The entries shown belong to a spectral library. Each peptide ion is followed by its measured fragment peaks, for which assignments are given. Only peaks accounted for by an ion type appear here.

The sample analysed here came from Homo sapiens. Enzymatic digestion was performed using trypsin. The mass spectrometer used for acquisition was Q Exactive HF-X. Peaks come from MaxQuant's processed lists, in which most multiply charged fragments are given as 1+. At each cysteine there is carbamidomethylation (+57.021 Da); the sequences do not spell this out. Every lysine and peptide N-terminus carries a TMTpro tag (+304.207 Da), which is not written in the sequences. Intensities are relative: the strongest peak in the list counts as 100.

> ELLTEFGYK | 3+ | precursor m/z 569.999
120.081 / 100% [immonium F]
136.076 / 46% [immonium Y]
177.102 / 4% [internal FG-CO]
197.129 / 5% [internal LT-H2O]
203.103 / 4% [internal TE-CO]
205.097 / 5% [internal FG]
213.087 / 6% [internal TE-H2O]
215.139 / 1% [internal LT]
231.098 / 8% [internal TE]
305.214 / 7% [cleaved tag]
406.262 / 3% [a(1)]
434.258 / 38% [b(1)]
451.321 / 64% [y(1)]
519.347 / 6% [a(2)]
529.332 / 3% [b(2)-H2O]
547.342 / 69% [b(2)]
614.384 / 33% [y(2)]
632.431 / 6% [a(3)]
653.395 / 1% [y(3)-H2O]
660.426 / 45% [b(3)]
671.406 / 47% [y(3)]
733.479 / 2% [a(4)]
743.463 / 46% [b(4)-H2O]
761.474 / 24% [b(4)]
818.475 / 11% [y(4)]
862.522 / 6% [a(5)]
872.506 / 16% [b(5)-H2O]
890.517 / 33% [b(5)]
929.505 / 2% [y(5)-H2O]
947.516 / 2% [y(5)]
1037.585 / 3% [b(6)]
1094.607 / 4% [b(7)]
Certainty: 99%

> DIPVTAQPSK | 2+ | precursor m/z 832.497
169.134 / 4% [internal PV-CO]
197.129 / 3% [internal PV]
298.177 / 5% [internal PVT]
301.151 / 2% [internal TAQ]
305.214 / 14% [cleaved tag]
420.242 / 100% [b(1)]
451.321 / 43% [y(1)]
497.273 / 7% [internal PVTAQ]
505.332 / 18% [a(2)]
533.327 / 57% [b(2)]
538.353 / 5% [y(2)]
617.396 / 2% [y(3)-H2O]
630.380 / 9% [b(3)]
635.406 / 100% [y(3)]
701.453 / 7% [a(4)]
729.448 / 17% [b(4)]
745.456 / 4% [y(4)-H2O]
746.437 / 13% [y(4)-NH3]
763.466 / 9% [y(4)]
830.497 / 5% [b(5)]
834.503 / 10% [y(5)]
883.521 / 3% [b(6)-H2O]
901.536 / 5% [b(6)]
935.552 / 5% [y(6)]
1001.596 / 4% [a(7)]
1029.593 / 20% [b(7)]
1131.672 / 23% [y(8)]
Certainty: 99%

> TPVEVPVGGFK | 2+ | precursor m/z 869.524
120.081 / 4% [immonium F]
169.134 / 11% [internal PV-CO]
197.129 / 12% [internal PV]
305.214 / 24% [cleaved tag]
326.172 / 23% [internal PVE]
378.267 / 19% [a(1)]
406.263 / 85% [b(1)]
425.240 / 11% [internal PVEV]
451.321 / 29% [y(1)]
458.240 / 3% [internal PVGGF]
574.390 / 9% [a(3)]
598.390 / 6% [y(2)]
602.385 / 14% [b(3)]
655.411 / 13% [y(3)]
703.432 / 6% [a(4)]
712.433 / 37% [y(4)]
731.427 / 56% [b(4)]
802.502 / 7% [a(5)]
811.498 / 7% [y(5)]
830.497 / 30% [b(5)]
908.554 / 100% [y(6)]
1007.623 / 12% [y(7)]
1026.615 / 3% [b(7)]
1136.670 / 5% [y(8)]
1332.788 / 16% [y(10)]
1738.050 / 13% [p]
Certainty: 99%

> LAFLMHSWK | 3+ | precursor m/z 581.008
110.072 / 100% [immonium H]
120.081 / 15% [immonium F]
225.098 / 9% [internal HS]
269.107 / 5% [internal MH]
305.214 / 9% [cleaved tag]
390.303 / 5% [a(1)]
418.299 / 17% [b(1)]
431.251 / 3% [y(4)++]
451.321 / 26% [y(1)]
489.336 / 26% [b(2)]
552.814 / 2% [b(7)++]
608.409 / 6% [a(3)]
636.403 / 66% [b(3)]
721.497 / 5% [a(4)]
724.433 / 29% [y(3)]
749.489 / 46% [b(4)]
843.482 / 8% [y(4)-H2O]
852.535 / 2% [a(5)]
861.495 / 5% [y(4)]
880.530 / 23% [b(5)]
992.536 / 3% [y(5)]
1086.611 / 4% [b(7)-H2O]
Certainty: 99%